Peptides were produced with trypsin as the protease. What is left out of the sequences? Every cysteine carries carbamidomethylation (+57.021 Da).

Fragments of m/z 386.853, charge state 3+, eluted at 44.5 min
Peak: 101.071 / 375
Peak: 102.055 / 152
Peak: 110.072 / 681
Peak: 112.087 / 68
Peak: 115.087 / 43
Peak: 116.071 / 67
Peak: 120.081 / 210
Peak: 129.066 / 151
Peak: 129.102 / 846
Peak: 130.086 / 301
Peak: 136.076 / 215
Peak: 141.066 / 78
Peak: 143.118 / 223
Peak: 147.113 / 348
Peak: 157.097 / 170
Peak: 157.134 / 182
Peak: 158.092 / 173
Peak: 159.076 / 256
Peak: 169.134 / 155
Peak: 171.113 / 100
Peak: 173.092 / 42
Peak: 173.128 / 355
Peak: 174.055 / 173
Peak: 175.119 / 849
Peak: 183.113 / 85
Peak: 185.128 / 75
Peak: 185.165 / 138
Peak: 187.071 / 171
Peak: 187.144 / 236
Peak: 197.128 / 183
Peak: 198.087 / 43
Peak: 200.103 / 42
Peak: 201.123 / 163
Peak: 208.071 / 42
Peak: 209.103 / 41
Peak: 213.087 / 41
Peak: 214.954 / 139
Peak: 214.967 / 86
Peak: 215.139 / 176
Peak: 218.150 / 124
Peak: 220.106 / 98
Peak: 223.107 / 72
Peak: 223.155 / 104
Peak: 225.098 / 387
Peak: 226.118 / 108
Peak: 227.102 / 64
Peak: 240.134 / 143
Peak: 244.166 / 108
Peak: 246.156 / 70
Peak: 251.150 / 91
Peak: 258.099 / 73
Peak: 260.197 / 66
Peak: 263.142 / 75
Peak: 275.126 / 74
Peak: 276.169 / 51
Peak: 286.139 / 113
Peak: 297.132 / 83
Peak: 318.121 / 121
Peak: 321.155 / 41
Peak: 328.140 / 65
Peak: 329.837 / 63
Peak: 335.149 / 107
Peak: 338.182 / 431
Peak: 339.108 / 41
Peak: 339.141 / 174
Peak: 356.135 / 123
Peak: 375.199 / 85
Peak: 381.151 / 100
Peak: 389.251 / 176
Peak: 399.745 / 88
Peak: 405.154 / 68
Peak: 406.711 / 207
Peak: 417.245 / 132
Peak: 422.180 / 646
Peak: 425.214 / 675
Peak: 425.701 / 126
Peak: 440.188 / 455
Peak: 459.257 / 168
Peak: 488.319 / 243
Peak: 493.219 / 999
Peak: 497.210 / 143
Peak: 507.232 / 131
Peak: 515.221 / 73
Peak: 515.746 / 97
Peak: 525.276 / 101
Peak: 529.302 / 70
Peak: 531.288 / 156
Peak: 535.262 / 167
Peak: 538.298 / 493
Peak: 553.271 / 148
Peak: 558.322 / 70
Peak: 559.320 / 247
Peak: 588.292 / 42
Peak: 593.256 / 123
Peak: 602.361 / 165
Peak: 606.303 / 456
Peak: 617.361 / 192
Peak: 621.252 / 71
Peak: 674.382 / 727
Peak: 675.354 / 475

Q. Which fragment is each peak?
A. y1 = 175.119, immonium H = 110.072, y3 = 425.214, y4 = 538.298, y5 = 675.354, y2 = 338.182, a2 = 101.071, immonium Y = 136.076, y6++ = 406.711, y1-NH3 = 158.092, b2 = 129.066, y7-NH3++ = 507.232, a5 = 593.256, y7++ = 515.746, b5 = 621.252, immonium R-NH3 = 112.087, y2-NH3 = 321.155

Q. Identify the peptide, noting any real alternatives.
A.
1. GAW(+31.99)HHISYR 90%

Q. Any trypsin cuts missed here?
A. The peptide contains none.

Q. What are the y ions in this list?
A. y1, y2, y3, y4, y5, y6 and y7.

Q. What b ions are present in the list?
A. b2 and b5.

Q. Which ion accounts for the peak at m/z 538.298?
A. That's y4 at m/z 538.298, in other words the last 4 residues (ISYR), charge 1+.